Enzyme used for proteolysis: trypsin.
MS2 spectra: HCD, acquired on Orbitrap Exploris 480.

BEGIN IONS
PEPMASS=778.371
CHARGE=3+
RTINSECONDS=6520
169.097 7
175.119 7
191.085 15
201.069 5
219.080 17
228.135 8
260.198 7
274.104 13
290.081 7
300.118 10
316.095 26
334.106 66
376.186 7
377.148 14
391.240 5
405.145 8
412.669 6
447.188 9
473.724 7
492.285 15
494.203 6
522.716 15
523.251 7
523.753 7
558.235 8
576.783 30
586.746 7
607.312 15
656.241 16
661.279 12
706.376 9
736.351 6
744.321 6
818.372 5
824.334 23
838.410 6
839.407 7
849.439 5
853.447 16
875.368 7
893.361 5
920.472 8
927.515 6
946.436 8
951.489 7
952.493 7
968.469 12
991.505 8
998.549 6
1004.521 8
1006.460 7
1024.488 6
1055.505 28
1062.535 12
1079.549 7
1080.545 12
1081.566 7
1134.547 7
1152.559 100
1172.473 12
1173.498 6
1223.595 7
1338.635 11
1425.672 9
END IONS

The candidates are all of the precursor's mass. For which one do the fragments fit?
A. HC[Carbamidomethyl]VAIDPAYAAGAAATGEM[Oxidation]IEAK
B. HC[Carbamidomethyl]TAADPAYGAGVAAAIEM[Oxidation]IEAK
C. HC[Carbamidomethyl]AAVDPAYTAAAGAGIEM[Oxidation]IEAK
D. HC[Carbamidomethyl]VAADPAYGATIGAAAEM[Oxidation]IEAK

Option B: HC[Carbamidomethyl]TAADPAYGAGVAAAIEM[Oxidation]IEAK. b and y ions matched in the spectrum: 2 for A, 15 for B, 3 for C and 2 for D.

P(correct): 99%
Explained peaks:
607.312,y(5)
736.351,y(6) +E
849.439,y(7) +I
920.472,y(8) +A
991.505,y(9) +A
1062.535,y(10) +A
656.241,b(6)
377.148,b(7)^2 +P
824.334,b(8) +A
412.669,b(8)^2
494.203,b(9)^2 +Y
522.716,b(10)^2 +G
558.235,b(11)^2 +A
1172.473,b(12) +G
586.746,b(12)^2
927.515,y(9)-CH4SO
998.549,y(10)-CH4SO
228.135,internal AGV
447.188,internal DPAY
Probable second peptide in the scan: MSDAPSDFVDTMLK (2+), giving b(2) 219.080, y(2) 260.198, b(3) 334.106, b(4) 405.145, y(4) 492.285, y(6) 706.376, y(7) 853.447, y(8) 968.469, y(9) 1055.505, y(10) 1152.559, y(11) 1223.595